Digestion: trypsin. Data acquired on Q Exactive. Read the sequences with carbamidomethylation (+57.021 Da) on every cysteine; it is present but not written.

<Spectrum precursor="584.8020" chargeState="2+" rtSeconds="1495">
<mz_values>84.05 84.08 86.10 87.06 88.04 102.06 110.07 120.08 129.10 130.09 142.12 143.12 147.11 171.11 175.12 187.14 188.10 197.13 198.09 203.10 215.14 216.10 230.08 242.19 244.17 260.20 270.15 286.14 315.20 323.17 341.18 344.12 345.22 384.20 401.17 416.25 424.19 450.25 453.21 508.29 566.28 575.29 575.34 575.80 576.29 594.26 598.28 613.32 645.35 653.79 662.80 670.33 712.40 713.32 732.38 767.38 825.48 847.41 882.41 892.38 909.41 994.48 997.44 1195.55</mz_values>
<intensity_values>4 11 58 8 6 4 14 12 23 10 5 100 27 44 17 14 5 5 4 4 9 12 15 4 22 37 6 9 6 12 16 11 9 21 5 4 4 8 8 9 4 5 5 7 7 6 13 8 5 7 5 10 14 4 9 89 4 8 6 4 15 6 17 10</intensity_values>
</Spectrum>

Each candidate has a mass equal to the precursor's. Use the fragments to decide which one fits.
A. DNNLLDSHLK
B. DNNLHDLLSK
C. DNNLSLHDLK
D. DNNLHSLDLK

Option: D; peptide: DNNLHSLDLK.

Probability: 99%
Fragment ions:
* 147.11 = y1
* 260.20 = y2
* 575.34 = y5
* 712.40 = y6
* 825.48 = y7
* 230.08 = b2
* 344.12 = b3
* 594.26 = b5
* 909.41 = b8
* 129.10 = y1-18
* 130.09 = y1-17
* 242.19 = y2-18
* 892.38 = b8-17
* 88.04 = a1
* 575.80 = parent-18^2+
* 576.29 = parent-17^2+
* 453.21 = internal HSLD
* 84.08 = imm K-17
* 86.10 = imm L/I
* 87.06 = imm N
* 110.07 = imm H